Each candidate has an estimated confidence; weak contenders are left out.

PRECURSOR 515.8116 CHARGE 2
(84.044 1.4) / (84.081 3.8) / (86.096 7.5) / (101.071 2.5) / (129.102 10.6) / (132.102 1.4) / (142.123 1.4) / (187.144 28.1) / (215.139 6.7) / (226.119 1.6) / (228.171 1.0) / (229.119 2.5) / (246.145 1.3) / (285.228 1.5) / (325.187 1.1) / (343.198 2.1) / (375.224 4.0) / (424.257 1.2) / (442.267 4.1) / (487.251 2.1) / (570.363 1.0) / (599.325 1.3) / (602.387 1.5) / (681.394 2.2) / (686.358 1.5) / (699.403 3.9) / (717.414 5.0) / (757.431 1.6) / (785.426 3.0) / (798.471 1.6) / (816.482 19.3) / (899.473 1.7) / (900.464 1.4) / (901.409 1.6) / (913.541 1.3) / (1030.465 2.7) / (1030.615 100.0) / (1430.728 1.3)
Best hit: TIVDKVKEV
Match confidence: 99%
Not ruled out: n/a
Modified residues: none
Mass error: +1.6 ppm
Matched intensity: 81%
Cleavages seen: 5 of 8
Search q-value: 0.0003
Protein match: Phosphopantothenoylcysteine decarboxylase (PPCDC, Q96CD2)
Residues: 186-194
Species: Homo sapiens
Precursor neutral mass: 1029.609 Da
Fragment matches: imm E-H2O = 84.044, imm K-NH3 = 84.081, imm L/I = 86.096, a2 = 187.144, b2 = 215.139, y2-H2O = 229.119, internal VDK = 343.198, y3 = 375.224, internal VDKV = 442.267, y5 = 602.387, y6-H2O = 699.403, y6 = 717.414, y7-H2O = 798.471, y7 = 816.482, b8 = 913.541, p = 1030.615
Likely also present: RLSQNSVNL [z=2] - y1 = 132.102, y2 = 246.145, b5 = 599.325, b6 = 686.358, b7 = 785.426, b8 = 899.473

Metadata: The origin of the sample is Homo sapiens. The sample: run type: fraction series; strain: SK-N-MC expressing HLA-A*02:01; material: cells; health: Ewing sarcoma; treatment: untreated; extract: HLA class I peptides (bb7.2 immunoprecipitation); fraction: 5. Was there a digestion step? No, the peptides were measured without protease treatment. Data were collected on Orbitrap Fusion.